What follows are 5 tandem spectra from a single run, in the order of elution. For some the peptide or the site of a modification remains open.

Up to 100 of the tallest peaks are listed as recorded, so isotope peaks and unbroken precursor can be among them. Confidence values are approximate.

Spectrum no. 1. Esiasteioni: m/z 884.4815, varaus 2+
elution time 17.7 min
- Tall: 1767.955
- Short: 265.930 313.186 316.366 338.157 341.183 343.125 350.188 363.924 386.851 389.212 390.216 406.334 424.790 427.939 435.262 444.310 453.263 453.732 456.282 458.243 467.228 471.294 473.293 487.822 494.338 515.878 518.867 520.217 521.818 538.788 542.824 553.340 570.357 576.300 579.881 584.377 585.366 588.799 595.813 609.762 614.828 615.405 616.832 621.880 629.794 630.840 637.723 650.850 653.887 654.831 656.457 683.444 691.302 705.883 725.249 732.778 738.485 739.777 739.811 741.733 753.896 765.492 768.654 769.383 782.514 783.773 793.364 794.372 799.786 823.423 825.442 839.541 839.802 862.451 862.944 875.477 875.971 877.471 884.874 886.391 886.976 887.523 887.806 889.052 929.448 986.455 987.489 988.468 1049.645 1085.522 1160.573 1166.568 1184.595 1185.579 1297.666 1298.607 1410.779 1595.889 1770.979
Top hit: ATK[Carbamidomethyl]IIVVGHTDTSGSPK (0.35); alternatively anything else (0.65)
Fragment annotation:
1767.955: parent
471.294: b4
782.514: b7
683.444: b6
1595.889: y15
584.377: b5
576.300: y6
1085.522: y11
1297.666: y13
875.477: parent-H2O^2
986.455: y10
1184.595: y12
929.448: y9
341.183: b3-NH3
1166.568: y12-H2O
753.896: b15-H2O^2
765.492: b7-NH3
313.186: y3-H2O
705.883: y14^2
839.541: b8
1410.779: y14

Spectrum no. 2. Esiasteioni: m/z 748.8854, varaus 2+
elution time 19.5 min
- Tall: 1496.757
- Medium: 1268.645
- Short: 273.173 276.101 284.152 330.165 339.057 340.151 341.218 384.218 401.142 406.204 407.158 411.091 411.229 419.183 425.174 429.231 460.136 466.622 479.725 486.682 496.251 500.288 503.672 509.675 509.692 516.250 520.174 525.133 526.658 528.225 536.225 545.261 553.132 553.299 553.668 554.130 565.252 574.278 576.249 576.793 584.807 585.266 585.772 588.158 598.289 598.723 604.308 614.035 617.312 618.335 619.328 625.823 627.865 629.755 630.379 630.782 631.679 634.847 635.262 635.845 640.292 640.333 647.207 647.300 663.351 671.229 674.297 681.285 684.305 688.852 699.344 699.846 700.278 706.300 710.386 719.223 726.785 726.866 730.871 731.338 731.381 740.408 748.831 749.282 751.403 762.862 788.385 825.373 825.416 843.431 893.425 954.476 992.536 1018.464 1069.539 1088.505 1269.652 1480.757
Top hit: VETVDKN[Deamidated]GTTLYR (0.55); alternatively anything else (0.45)
Fragment annotation:
1496.757: parent
1268.645: y11
710.386: y6
825.416: y7
330.165: b3
1269.652: y11 iso1
625.823: y11-H2O^2
699.344: y12^2
429.231: b4
411.229: b4-H2O

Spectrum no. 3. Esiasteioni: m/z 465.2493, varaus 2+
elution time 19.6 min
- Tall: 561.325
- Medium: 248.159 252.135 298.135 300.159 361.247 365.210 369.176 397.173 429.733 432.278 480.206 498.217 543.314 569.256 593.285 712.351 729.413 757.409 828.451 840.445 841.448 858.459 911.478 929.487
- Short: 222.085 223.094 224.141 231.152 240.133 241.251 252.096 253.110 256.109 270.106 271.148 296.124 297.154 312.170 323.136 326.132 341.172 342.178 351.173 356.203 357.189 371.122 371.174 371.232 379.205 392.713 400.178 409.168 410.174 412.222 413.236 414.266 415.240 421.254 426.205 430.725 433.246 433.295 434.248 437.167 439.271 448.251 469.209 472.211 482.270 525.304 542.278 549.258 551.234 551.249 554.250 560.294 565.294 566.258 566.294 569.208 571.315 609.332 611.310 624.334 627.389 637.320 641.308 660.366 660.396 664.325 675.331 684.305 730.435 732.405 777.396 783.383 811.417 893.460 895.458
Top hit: AES[Dehydrated]VEALTK (0.80); alternatively AE[Dehydrated]SVEALTK (0.05)
Positional isomers that this scan does not fully resolve.
Fragment annotation, taking the likeliest candidate:
561.325: y5
858.459: y8
248.159: y2
840.445: y8-H2O
432.278: y4
543.314: y5-H2O
361.247: y3
929.487: parent
498.217: b5
841.448: y8-H2O iso1
480.206: b5-H2O
365.210: y7^2
569.256: b6
729.413: y7
369.176: b4
429.733: y8^2
664.325: b7-H2O
270.106: b3
660.396: y6
252.096: b3-H2O
356.203: y7-H2O^2
351.173: b4-H2O
551.249: b6-H2O
783.383: b8
413.236: int. VEAL
414.266: y4-H2O

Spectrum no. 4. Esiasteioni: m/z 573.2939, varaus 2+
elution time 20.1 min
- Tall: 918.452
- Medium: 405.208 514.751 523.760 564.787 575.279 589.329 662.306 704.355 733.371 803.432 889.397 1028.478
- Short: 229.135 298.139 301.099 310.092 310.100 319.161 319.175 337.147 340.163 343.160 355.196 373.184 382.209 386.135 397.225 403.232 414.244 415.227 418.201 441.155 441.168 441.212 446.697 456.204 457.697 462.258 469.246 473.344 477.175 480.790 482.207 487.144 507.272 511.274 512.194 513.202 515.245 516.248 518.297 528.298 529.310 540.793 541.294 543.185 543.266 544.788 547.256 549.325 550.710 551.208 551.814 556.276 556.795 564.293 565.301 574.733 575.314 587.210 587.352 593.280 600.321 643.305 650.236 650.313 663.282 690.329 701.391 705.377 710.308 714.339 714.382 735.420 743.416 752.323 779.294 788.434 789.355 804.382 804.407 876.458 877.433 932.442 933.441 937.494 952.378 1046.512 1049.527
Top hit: VQDVDAIETR (0.99)
Fragment annotation:
918.452: y8
704.355: y6
564.787: parent-NH3^2
803.432: y7
514.751: y9-H2O^2
589.329: y5
523.760: y9^2
405.208: y3
518.297: y4
1046.512: y9
564.293: parent-H2O^2
343.160: b3
515.245: y9-NH3^2

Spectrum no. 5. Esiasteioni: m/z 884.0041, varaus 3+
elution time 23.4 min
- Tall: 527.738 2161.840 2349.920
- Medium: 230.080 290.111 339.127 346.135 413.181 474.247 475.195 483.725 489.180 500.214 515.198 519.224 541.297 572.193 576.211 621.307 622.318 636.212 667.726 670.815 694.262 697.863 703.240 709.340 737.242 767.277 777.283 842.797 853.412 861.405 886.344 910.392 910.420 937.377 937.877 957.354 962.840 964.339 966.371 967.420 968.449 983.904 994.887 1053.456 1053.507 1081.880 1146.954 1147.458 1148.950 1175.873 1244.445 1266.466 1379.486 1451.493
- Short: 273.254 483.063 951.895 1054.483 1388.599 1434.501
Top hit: GGDAGMSSGGGDEYGGGYSGGGSSFGGGQR and a sodium ion in place of a proton (+21.982 Da), position not fixed by the fragments (0.40); alternatively anything else (0.60)
Fragment annotation:
2349.920: y26
2161.840: y24
1053.456: y12
777.283: b10
937.877: y20^2 iso1
489.180: b6
937.377: y20^2
483.725: y11^2
1147.458: y25^2 iso1
474.247: y5
1146.954: y25^2
621.307: y6
576.211: b7
230.080: b3
957.354: y21-NH3^2
1434.501: b17

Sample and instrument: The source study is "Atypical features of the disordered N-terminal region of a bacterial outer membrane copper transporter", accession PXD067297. Derived from Caulobacter vibrioides NA1000. Experimental condition: strain: NA1000; medium: PYE. The digestion used trypsin. Acquisition instrument: timsTOF Pro.